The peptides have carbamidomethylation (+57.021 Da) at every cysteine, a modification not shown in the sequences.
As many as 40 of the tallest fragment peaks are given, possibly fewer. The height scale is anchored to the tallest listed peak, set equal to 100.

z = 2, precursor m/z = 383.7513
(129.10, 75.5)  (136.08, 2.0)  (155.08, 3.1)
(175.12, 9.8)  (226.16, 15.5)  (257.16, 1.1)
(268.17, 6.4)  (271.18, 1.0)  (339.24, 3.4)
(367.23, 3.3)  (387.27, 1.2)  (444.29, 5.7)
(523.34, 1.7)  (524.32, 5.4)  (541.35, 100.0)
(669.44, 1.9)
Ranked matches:
1. PKPGLVR	secure, 99%
PTMs: none
Molecular formula: C35H63N11O8
Error: +2.5 ppm
Protein match: Transcriptional repressor p66-beta (GATAD2B, Q8WXI9)
Organism: Homo sapiens
Fragment assignments: {"internal PG": 155.08, "y1": 175.12, "b2": 226.16, "y2-NH3": 257.16, "internal PGL": 268.17, "y5^2": 271.18, "internal PGLV": 367.23, "y3": 387.27, "y4": 444.29, "y5-NH3": 524.32, "y5": 541.35, "y6": 669.44}

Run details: Material from Homo sapiens was analysed. How were the ions fragmented? By HCD.